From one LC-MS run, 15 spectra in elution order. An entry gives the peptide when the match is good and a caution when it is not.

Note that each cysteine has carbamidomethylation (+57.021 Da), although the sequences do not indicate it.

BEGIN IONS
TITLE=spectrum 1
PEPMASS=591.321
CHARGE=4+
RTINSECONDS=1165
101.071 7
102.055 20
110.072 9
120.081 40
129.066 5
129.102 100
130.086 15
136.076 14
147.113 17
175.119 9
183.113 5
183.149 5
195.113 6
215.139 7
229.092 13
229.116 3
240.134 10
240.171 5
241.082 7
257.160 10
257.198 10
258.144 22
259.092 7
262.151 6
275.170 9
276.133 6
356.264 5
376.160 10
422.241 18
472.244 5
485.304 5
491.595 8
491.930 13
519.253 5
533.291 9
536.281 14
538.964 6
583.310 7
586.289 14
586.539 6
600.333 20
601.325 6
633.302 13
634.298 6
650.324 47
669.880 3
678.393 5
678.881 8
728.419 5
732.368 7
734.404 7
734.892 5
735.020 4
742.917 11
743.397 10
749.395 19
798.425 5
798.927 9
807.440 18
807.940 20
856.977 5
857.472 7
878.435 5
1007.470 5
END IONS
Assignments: 147.11: y1 +K | 275.17: y2 +Q | 422.24: y3 +F | 536.28: y4 +N | 650.32: y5 +N | 749.40: y6 +V | 878.44: y7 +E | 1007.47: y8 +E | 257.20: b2 +KK | 129.10: b2^2 | 356.26: b3 +V | 485.30: b4 +E | 600.33: b5 +D | 728.42: b6 +K | 678.39: b11^2 | 742.92: b12^2 +E | 807.44: b13^2 +E | 856.98: b14^2 +V | 130.09: y1-NH3 | 257.16: y2-H2O | 258.14: y2-NH3 | 519.25: y4-NH3 | 633.30: y5-NH3 | 732.37: y6-NH3 | 240.17: b2-NH3 | 583.31: b5-NH3 | 669.88: b11-NH3^2 | 734.40: b12-NH3^2 | 798.43: b13-H2O^2 | 798.93: b13-NH3^2 | 229.09: internal-NN | 229.12: internal-VE | 241.08: internal-EE-H2O | 259.09: internal-EE | 276.13: internal-FQ | 376.16: internal-NNF | 101.07: imm. Q | 102.06: imm. E | 120.08: imm. F | 807.94: b13^2+i | 857.47: b14^2+i
Assignment: KKVEDKKKELEEEVNNFQK
Probability: 99%
Intensity explained: 76%
Source protein: Septin-11 (SEPTIN11, Q9NVA2)
Neutral mass: 2361.255 Da

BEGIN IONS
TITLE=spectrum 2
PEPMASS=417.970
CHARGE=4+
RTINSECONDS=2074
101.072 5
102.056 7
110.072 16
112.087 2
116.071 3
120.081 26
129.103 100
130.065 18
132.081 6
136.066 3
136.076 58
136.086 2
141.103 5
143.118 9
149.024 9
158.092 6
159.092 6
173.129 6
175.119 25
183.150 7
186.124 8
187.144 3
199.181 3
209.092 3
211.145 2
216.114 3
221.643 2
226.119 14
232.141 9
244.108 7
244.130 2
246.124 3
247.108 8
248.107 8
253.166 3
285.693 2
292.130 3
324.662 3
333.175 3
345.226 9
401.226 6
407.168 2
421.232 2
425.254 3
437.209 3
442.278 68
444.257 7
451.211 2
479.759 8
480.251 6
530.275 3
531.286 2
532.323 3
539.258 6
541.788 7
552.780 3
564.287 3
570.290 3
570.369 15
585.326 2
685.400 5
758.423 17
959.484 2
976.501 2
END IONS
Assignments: 175.12: y1 +R | 232.14: y2 +G | 345.23: y3 +L | 442.28: y4 +P | 221.64: y4^2 | 570.37: y5 +K | 285.69: y5^2 | 685.40: y6 +D | 530.28: b5 | 158.09: y1-NH3 | 425.25: y4-NH3 | 479.76: y8-H2O^2 | 480.25: y8-NH3^2 | 101.07: imm. Q | 112.09: imm. R-NH3 | 136.08: imm. Y | 159.09: imm. W
Assignment: TGKGWYQYDKPLGR
Probability: 99%
Intensity explained: 39%
Source protein: Peroxisomal bifunctional enzyme (EHHADH, Q08426)
Neutral mass: 1667.851 Da

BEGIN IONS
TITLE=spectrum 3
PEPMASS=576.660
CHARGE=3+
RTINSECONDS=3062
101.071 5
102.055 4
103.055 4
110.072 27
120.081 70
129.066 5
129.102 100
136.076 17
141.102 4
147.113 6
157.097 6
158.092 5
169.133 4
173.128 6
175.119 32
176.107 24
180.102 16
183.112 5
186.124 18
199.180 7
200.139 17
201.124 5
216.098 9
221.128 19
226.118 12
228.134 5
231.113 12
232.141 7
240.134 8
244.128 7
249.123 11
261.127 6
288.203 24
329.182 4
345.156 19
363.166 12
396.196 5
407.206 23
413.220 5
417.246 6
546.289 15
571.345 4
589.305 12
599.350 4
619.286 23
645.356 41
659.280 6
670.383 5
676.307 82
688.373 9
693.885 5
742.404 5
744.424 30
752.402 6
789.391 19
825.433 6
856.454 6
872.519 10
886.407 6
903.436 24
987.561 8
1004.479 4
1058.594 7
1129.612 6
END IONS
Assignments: 175.12: y1 +R | 288.20: y2 +I | 417.25: y3 +E | 546.29: y4 +E | 645.36: y5 +V | 744.42: y6 +V | 872.52: y7 +K | 1058.59: y9 +AD | 1129.61: y10 +A | 693.89: y13^2 +GSL | 157.10: b2 +GV | 599.35: b7 | 670.38: b8 +A | 856.45: b10 +AD | 158.09: y1-NH3 | 129.10: a2 | 186.12: a3 | 329.18: internal-GSLA | 102.06: imm. E
Assignment: GVGKGSLAADKVVEEIR
Probability: 99%
Intensity explained: 36%
Source protein: Peroxisomal multifunctional enzyme type 2 (HSD17B4, P51659)
Neutral mass: 1726.958 Da

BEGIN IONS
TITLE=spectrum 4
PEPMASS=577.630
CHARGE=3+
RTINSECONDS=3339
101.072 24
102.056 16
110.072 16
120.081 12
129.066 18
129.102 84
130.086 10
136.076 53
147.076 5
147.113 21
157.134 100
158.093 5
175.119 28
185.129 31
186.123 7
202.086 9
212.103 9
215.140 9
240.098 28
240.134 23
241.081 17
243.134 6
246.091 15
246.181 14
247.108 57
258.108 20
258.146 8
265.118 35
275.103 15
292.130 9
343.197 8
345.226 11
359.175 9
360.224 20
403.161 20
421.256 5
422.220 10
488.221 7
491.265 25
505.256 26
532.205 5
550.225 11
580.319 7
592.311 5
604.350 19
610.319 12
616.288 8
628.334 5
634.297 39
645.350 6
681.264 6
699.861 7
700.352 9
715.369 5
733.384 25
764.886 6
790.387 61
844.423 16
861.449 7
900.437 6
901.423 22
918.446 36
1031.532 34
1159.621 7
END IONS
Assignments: 175.12: y1 +R | 345.23: y3 +GL | 505.26: y4 +C | 634.30: y5 +E | 790.39: y7 +GV | 918.45: y8 +Q | 1031.53: y9 +L | 1159.62: y10 +K | 580.32: y10^2 | 185.13: b2 +AL | 700.35: b6 | 158.09: y1-NH3 | 616.29: y5-H2O | 900.44: y8-H2O | 901.42: y8-NH3 | 157.13: a2 | 101.07: imm. Q | 102.06: imm. E
Assignment: ALEQ[+0.9840]EKLQGVECGLR
Probability: 99%
Intensity explained: 39%
Source protein: Death-associated protein kinase 3 (DAPK3, O43293)
Neutral mass: 1729.868 Da

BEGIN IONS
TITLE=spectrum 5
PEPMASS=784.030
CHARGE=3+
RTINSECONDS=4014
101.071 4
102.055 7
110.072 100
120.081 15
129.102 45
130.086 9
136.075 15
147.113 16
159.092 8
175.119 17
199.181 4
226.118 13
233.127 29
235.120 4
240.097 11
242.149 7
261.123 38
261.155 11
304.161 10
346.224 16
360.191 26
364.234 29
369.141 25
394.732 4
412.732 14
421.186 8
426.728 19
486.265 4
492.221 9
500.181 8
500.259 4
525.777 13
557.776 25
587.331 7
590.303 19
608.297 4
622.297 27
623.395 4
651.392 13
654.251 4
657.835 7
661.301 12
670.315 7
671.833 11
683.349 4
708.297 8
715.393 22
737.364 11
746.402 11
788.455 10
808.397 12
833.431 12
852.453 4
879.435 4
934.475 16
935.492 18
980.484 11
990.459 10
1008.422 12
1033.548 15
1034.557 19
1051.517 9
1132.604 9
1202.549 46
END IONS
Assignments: 147.11: y1 +K | 261.16: y2 +N | 421.19: y3 +C | 492.22: y4 +A | 708.30: y6 +SE | 1008.42: y8 +WN | 587.33: b5 | 715.39: b6 +Q | 852.45: b7 +H | 426.73: b7^2 | 500.26: b8^2 +F | 557.78: b9^2 +D | 622.30: b10^2 +E | 671.83: b11^2 +V | 129.10: y1-H2O | 130.09: y1-NH3 | 120.08: b2-NH3^2 | 651.39: b6-CH4SO | 788.46: b7-CH4SO | 101.07: imm. Q | 102.06: imm. E | 110.07: imm. H | 159.09: imm. W
Assignment: RVLM[+15.9949]AQHFDEVWNSEACNK
Probability: 99%
Intensity explained: 42%
Source protein: ATP-dependent DNA helicase Q1 (RECQL, P46063)
Neutral mass: 2349.068 Da

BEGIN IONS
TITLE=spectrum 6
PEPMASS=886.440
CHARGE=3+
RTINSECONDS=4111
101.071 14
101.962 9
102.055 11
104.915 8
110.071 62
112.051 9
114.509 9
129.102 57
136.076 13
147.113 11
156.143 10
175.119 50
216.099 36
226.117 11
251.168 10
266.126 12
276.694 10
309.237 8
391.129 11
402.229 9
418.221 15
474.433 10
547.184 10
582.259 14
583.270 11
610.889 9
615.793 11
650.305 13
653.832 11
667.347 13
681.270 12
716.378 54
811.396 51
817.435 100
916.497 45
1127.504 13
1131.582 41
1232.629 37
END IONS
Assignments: 175.12: y1 +R | 418.22: y3 +GW | 716.38: y6 +GQI | 817.44: y7 +T | 916.50: y8 +V | 1131.58: y10 +SQ | 1232.63: y11 +T | 216.10: b2 +SQ | 582.26: b5 +HQT | 583.27: b10-H2O^2 | 266.13: internal-QH | 101.07: imm. Q | 102.06: imm. E | 110.07: imm. H
Assignment: SQHQTKEEQSQITSQVTGQIGWR with an M+1 precursor
Probability: 85%
Intensity explained: 60%
Source protein: AP-2 complex subunit mu (AP2M1, Q96CW1)
Neutral mass: 2656.298 Da (M+1 peak)

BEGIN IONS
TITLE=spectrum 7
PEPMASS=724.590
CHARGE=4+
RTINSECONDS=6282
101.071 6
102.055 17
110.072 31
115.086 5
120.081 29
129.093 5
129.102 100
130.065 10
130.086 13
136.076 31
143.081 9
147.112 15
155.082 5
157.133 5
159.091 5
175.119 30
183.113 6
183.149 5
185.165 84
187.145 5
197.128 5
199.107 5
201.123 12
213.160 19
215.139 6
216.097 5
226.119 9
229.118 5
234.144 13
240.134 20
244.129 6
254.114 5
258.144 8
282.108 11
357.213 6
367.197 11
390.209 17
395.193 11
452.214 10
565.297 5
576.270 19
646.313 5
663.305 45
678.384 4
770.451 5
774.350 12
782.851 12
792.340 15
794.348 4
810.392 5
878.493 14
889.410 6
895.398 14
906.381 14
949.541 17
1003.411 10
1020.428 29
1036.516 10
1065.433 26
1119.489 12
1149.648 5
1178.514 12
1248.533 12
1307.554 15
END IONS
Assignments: 175.12: y1 +R | 390.21: y3 +SQ | 576.27: y5 +GE | 663.31: y6 +S | 792.34: y7 +E | 906.38: y8 +N | 1020.43: y9 +N | 1119.49: y10 +V | 1248.53: y11 +E | 213.16: b2 +IV | 774.35: y7-H2O | 1003.41: y9-NH3 | 185.17: a2 | 357.21: internal-KEV | 101.07: imm. Q | 102.06: imm. E | 136.08: imm. Y | 159.09: imm. W
Assignment: IVSNWDRYQDIEKEVNNESGESQR
Probability: 90%
Intensity explained: 41%
Source protein: Cell death regulator Aven (AVEN, Q9NQS1)
Neutral mass: 2894.331 Da

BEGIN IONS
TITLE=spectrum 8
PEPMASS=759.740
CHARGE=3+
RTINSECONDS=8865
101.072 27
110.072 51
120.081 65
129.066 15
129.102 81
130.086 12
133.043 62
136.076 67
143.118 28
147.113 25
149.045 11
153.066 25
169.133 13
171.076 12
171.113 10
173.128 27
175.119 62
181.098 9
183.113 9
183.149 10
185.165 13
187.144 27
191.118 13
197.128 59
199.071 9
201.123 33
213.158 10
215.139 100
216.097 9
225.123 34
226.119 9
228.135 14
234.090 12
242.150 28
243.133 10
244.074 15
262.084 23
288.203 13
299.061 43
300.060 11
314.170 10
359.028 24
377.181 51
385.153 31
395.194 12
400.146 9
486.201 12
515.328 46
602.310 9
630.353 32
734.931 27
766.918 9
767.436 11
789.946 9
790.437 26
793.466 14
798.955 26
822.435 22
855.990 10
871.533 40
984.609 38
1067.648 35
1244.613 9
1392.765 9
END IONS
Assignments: 175.12: y1 +R | 288.20: y2 +L | 515.33: y4 +QV | 630.35: y5 +D | 871.53: y7 +LK | 984.61: y8 +L | 766.92: y14^2 | 243.13: b2 +EI | 1067.65: y9-CH4SO | 734.93: y14-CH4SO^2 | 822.44: y15-NH3^2 | 225.12: b2-H2O | 385.15: b3-H2O | 486.20: b4-H2O | 215.14: a2 | 228.14: internal-GGI | 101.07: imm. Q | 133.04: imm. C(cam)
Assignment: EICTIQSSGGIM[+15.9949]LLKDQVLR
Probability: 90%
Intensity explained: 38%
Source protein: Exosome complex component RRP45 (EXOSC9, Q06265)
Neutral mass: 2276.198 Da

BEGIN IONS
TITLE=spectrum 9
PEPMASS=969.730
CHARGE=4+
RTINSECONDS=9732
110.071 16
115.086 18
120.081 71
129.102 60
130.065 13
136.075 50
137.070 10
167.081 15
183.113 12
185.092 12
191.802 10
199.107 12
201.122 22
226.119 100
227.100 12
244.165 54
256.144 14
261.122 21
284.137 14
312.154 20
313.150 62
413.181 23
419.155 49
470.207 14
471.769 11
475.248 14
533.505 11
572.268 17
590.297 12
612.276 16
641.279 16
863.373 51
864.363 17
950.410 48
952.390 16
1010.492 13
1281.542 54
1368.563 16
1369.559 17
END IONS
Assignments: 244.17: y2 +PK | 475.25: y5 +SGS | 863.37: y9 | 950.41: y10 +S | 1281.54: y13 +PSF | 641.28: y13^2 | 129.10: y1-H2O | 312.15: b3-H2O | 572.27: b5-H2O | 471.77: b8-NH3^2 | 201.12: a2 | 167.08: internal-PS-H2O | 185.09: internal-PS | 199.11: internal-TP | 226.12: internal-PQ | 256.14: internal-PW-CO | 261.12: internal-PY | 284.14: internal-PW | 313.15: internal-PQS | 413.18: internal-PWE | 612.28: internal-PWEGAA | 120.08: imm. F | 136.08: imm. Y
Assignment: EVTPYIKKPSLVSDLPWEGAAPQSPSFSGSEDSGSPK with an M+1 precursor
Probability: 55%
Neutral mass: 3874.891 Da (M+1 peak)

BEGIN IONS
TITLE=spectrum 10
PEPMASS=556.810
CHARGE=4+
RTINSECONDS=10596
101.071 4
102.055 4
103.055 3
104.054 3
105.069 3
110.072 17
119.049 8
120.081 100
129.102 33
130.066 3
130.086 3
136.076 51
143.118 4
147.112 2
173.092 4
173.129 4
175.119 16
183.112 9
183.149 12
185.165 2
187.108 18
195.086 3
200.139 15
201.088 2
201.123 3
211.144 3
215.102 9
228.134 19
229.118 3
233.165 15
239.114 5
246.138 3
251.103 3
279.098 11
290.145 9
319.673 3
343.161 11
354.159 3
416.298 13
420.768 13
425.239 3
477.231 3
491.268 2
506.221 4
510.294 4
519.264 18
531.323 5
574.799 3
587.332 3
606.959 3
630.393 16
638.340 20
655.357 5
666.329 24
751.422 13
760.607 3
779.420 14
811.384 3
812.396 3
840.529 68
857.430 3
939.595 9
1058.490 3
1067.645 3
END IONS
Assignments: 175.12: y1 +R | 416.30: y3 +KI | 531.32: y4 +D | 630.39: y5 +V | 840.53: y7 +PI | 420.77: y7^2 | 939.60: y8 +V | 1067.65: y9 +Q | 519.26: b4 | 666.33: b5 +F | 779.42: b6 +L | 200.14: y3-NH3^2 | 491.27: a4 | 638.34: a5 | 751.42: a6 | 183.15: internal-PI-CO | 187.11: internal-DV-CO | 211.14: internal-PI | 215.10: internal-DV | 228.13: internal-VQ | 251.10: internal-YD-CO | 279.10: internal-YD | 343.16: internal-DVQ | 425.24: internal-PIVD | 506.22: internal-YDVQ | 101.07: imm. Q | 120.08: imm. F | 136.08: imm. Y
Assignment: SRFQFLYDVQVPIVDKIR with an M+1 precursor
Probability: 45%
Alternative assignments: SRFQFLYDVQ[+0.9840]VPIVDKIR (45%)
A deamidated peptide is hard to tell from a heavier isotope of the unmodified one.
Source protein: Monofunctional C1-tetrahydrofolate synthase, mitochondrial (MTHFD1L, Q6UB35)
Neutral mass: 2223.211 Da (M+1 peak)

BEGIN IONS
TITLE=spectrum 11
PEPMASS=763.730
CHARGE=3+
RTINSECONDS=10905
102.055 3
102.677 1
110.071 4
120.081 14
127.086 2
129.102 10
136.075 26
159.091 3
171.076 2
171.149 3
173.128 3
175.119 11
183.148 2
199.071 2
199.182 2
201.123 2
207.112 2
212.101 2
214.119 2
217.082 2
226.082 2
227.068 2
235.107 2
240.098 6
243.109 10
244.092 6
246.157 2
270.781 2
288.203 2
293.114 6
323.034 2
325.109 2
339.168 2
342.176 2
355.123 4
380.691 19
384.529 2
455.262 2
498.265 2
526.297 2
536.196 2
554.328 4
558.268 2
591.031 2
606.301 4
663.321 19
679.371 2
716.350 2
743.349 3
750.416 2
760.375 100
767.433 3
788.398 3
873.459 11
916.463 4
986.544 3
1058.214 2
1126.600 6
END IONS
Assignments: 175.12: y1 +R | 288.20: y2 +L | 606.30: y5 +GCT | 663.32: y6 +G | 760.38: y7 +P | 380.69: y7^2 | 873.46: y8 +L | 986.54: y9 +L | 554.33: b5 | 767.43: b8 +AAA | 743.35: y7-NH3 | 679.37: b7-NH3 | 750.42: b8-NH3 | 171.15: a2 | 207.11: internal-AY-CO | 212.10: internal-PGG | 214.12: internal-VN | 235.11: internal-AY | 243.11: internal-NQ | 244.09: internal-QD | 293.11: internal-YE | 342.18: internal-VNQ | 455.26: internal-VNQL | 536.20: internal-YEQD | 102.06: imm. E | 136.08: imm. Y
Assignment: VVNQLAAAYEQDLLPGGCTLR with an M+1 precursor
Probability: 90%
Intensity explained: 72%
Source protein: Mitochondrial disaggregase (CLPB, Q9H078)
Neutral mass: 2288.168 Da (M+1 peak)

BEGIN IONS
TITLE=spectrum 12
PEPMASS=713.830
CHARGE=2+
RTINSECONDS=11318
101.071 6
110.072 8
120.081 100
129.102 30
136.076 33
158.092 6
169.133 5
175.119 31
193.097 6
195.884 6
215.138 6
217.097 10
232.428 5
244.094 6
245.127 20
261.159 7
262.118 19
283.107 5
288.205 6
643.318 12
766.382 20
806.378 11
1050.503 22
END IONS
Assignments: 175.12: y1 +R | 643.32: y5 | 806.38: y6 +Y | 1050.50: y8 +PF | 262.12: b2 +FN | 158.09: y1-NH3 | 245.13: y2-NH3 | 120.08: imm. F | 136.08: imm. Y
Assignment: FNNPFYFSFSR with an M+1 precursor
Probability: 60%
Alternative assignments: FNN[+0.9840]PFYFSFSR (30%)
A deamidated peptide is hard to tell from a heavier isotope of the unmodified one.
Source protein: F-box/LRR-repeat protein 18 (FBXL18, Q96ME1)
Neutral mass: 1425.645 Da (M+1 peak)

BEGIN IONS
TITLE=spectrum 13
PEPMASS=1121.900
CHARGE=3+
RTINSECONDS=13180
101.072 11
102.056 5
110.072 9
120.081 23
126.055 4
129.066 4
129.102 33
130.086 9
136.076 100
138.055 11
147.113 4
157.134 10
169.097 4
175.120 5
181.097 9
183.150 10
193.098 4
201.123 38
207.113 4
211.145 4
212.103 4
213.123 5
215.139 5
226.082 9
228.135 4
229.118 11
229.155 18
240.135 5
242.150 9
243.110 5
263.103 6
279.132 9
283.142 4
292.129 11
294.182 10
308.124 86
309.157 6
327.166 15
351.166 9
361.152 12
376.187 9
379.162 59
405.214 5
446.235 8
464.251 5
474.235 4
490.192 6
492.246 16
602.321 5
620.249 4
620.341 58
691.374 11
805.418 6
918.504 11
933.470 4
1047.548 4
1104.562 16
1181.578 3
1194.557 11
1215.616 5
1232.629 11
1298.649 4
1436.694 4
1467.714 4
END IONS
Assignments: 147.11: y1 +K | 294.18: y2 +F | 620.34: y5 +PTQ | 691.37: y6 +A | 805.42: y7 +N | 918.50: y8 +L | 1047.55: y9 +E | 1104.56: y10 +G | 1232.63: y11 +Q | 308.12: b3 +SGY | 379.16: b4 +A | 492.25: b5 +I | 129.10: y1-H2O | 130.09: y1-NH3 | 405.21: y3-NH3 | 361.15: b4-H2O | 474.24: b5-H2O | 351.17: a4 | 464.25: a5 | 169.10: internal-AP | 201.12: internal-LD-CO | 215.14: internal-TI | 228.14: internal-VQ | 229.12: internal-LD | 242.15: internal-IQ | 283.14: internal-NAP | 292.13: internal-GYA | 309.16: internal-PTQ-H2O | 327.17: internal-PTQ | 101.07: imm. Q | 102.06: imm. E | 120.08: imm. F | 136.08: imm. Y
Assignment: SGYAIQADEEQLRVQLDTIQGELNAPTQFK with an M+1 precursor
Probability: 85%
Intensity explained: 76%
Source protein: Nucleoporin p54 (NUP54, Q7Z3B4)
Neutral mass: 3362.678 Da (M+1 peak)

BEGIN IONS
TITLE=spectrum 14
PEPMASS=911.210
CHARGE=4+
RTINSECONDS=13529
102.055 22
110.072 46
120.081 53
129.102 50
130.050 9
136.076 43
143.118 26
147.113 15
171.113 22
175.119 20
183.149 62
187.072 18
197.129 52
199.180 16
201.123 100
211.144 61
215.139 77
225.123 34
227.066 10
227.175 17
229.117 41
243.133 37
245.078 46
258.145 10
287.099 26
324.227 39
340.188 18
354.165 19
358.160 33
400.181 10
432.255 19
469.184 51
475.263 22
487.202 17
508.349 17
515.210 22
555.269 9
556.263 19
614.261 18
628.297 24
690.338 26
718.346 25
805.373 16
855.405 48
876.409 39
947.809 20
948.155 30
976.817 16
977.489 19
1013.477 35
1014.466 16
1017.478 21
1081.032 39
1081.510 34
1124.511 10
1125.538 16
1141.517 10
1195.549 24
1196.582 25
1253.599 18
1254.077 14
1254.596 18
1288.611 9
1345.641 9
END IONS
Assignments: 147.11: y1 +K | 432.26: y3 +RE | 690.34: y5 +EE | 805.37: y6 +D | 876.41: y7 +A | 1013.48: y8 +H | 1141.52: y9 +Q | 1254.60: y10 +L | 1081.03: y18^2 | 947.81: y24^3 | 976.82: y25^3 +S | 243.13: b2 +EL | 487.20: b4 +ED | 129.10: y1-H2O | 258.15: y2-H2O | 1124.51: y9-NH3 | 225.12: b2-H2O | 354.17: b3-H2O | 469.18: b4-H2O | 102.06: a1 | 215.14: a2 | 340.19: internal-PLE | 358.16: internal-LED | 110.07: imm. H | 136.08: imm. Y
Assignment: ELEDLLSPLEELVKEQSGTIYLQHADEEREK with an M+1 precursor
Probability: 50%
Alternative assignments: ELEDLLSPLEELVKEQ[+0.9840]SGTIYLQHADEEREK (30%); ELEDLLSPLEELVKEQSGTIYLQ[+0.9840]HADEEREK (10%)
Source protein: Nuclear pore glycoprotein p62 (NUP62, P37198)
Neutral mass: 3640.811 Da (M+1 peak)

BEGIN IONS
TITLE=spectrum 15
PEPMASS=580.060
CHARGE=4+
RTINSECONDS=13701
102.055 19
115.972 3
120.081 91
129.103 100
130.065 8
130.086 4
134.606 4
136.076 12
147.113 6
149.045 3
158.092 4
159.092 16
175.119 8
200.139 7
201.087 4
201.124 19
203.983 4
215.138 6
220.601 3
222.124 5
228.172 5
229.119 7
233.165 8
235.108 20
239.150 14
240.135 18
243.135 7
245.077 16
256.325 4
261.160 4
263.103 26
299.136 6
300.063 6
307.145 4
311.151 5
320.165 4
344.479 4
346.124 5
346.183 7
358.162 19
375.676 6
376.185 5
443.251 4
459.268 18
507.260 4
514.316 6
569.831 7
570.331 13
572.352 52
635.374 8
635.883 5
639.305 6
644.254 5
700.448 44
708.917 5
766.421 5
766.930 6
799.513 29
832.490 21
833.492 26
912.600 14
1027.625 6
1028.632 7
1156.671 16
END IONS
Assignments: 175.12: y1 +R | 346.18: y3 +NG | 459.27: y4 +I | 572.35: y5 +L | 700.45: y6 +K | 799.51: y7 +V | 912.60: y8 +I | 1027.63: y9 +D | 514.32: y9^2 | 1156.67: y10 +E | 635.37: y11^2 +I | 708.92: y12^2 +F | 766.42: y13^2 +D | 158.09: y1-NH3 | 569.83: y10-H2O^2 | 570.33: y10-NH3^2 | 239.15: b2-H2O | 240.14: b2-NH3 | 639.31: b6-NH3 | 201.12: internal-DI-CO | 215.14: internal-IE-CO | 228.17: internal-VK | 229.12: internal-DI | 233.17: internal-FI-CO | 235.11: internal-DF-CO | 243.14: internal-IE | 245.08: internal-ED | 261.16: internal-FI | 263.10: internal-DF | 299.14: internal-PSN | 346.12: internal-TED | 358.16: internal-IED | 376.19: internal-DFI | 644.25: internal-PSNTED | 102.06: imm. E | 120.08: imm. F | 766.93: y13^2+i | 1028.63: y9+i
Assignment: QKPSNTEDFIEDIVKLINGR with an M+1 precursor
Probability: 85%
Intensity explained: 67%
Source protein: ATP-dependent DNA helicase Q1 (RECQL, P46063)
Neutral mass: 2316.211 Da (M+1 peak)

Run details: Sample source (organism): Homo sapiens. Experimental condition: material: primary fibroblasts; treatment: untreated control; extract: nuclear protein fraction; method: LC-MS/MS Q Exactive, data-dependent, label-free. The enzyme used for digestion was trypsin. Fragmentation used: HCD.